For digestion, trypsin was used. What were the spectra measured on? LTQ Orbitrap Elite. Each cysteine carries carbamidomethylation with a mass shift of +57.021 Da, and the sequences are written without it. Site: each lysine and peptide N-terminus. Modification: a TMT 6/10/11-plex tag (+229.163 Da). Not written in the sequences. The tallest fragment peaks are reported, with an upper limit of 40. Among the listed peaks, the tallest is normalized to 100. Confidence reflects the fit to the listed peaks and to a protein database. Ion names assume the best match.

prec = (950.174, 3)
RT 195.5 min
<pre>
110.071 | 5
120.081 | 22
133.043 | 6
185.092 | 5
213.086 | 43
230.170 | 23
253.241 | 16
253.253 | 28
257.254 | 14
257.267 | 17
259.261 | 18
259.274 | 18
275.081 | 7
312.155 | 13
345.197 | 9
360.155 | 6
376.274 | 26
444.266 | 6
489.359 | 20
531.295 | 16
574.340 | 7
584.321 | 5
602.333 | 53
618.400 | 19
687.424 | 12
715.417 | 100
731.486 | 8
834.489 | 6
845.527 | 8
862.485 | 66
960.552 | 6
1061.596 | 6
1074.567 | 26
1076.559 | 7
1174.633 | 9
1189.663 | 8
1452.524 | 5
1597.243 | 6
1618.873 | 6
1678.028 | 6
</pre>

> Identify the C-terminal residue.
Residue: lysine (K).

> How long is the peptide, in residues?
21 residues.

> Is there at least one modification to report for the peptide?
No modifications to list.

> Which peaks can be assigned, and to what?
376.274 [y1], 489.359 [y2], 618.400 [y3], 731.486 [y4], 845.527 [y5], 960.552 [y6], 1061.596 [y7], 1189.663 [y8], 345.197 [b1], 444.266 [b2], 531.295 [b3], 602.333 [b4], 715.417 [b5], 862.485 [b6], 1074.567 [b8], 584.321 [b4-H2O], 574.340 [a4], 687.424 [a5], 834.489 [a6], 185.092 [int PD-CO], 213.086 [int PD], 275.081 [int NC], 312.155 [int PDV], 360.155 [int FPD], 120.081 [imm. F], 133.043 [imm. C(cam)], 230.170 [whole tag]

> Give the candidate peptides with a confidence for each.
- DVSALFPDVVNCIQTDNLELK [0.99]

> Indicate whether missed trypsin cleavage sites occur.
No, none.

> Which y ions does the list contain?
y1, y2, y3, y4, y5, y6, y7 and y8.